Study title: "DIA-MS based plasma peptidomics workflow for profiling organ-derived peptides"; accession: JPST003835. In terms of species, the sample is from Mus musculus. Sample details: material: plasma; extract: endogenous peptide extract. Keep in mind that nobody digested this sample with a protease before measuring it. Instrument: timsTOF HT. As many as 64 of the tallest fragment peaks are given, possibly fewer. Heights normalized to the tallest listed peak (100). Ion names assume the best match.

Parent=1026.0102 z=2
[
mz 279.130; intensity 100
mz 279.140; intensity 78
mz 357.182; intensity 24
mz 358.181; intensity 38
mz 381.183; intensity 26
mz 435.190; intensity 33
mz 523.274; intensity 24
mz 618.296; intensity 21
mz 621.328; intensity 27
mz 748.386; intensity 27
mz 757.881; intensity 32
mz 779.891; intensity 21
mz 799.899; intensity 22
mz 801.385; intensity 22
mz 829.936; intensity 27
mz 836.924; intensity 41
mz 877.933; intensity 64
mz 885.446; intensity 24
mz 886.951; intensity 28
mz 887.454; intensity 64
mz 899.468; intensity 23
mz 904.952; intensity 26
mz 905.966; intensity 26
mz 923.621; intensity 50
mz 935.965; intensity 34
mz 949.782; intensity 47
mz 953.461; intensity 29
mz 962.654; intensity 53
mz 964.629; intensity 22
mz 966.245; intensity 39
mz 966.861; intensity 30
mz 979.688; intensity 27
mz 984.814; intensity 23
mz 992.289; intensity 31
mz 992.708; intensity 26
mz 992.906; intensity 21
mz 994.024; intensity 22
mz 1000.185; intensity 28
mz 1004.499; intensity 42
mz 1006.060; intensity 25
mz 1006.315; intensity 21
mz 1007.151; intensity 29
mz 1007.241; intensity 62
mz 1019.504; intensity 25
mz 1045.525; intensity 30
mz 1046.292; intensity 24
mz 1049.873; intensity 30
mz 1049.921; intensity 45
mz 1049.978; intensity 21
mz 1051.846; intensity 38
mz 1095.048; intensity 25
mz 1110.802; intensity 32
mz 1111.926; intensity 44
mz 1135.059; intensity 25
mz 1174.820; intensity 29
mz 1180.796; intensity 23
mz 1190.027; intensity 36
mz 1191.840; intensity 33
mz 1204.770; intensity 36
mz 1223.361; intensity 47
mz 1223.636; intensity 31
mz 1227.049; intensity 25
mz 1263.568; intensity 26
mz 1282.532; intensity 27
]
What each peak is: y(2)+ +PY at 279.130; y(5)+ +QLT at 621.328; b(3)+ +DQI at 357.182; b(7)+ at 801.385; b(13)++ at 779.891; b(15)++ +LT at 886.951; b(15)-H2O++ at 877.933
What it could be:
- DQINTQTQEMKLQLTPY (90%)
Modifications: none | Formula: C88H143N23O31S | Mass error: +0.8 ppm | Bond coverage: 5 of 16 | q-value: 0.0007 | Observed mass: 2050.006 Da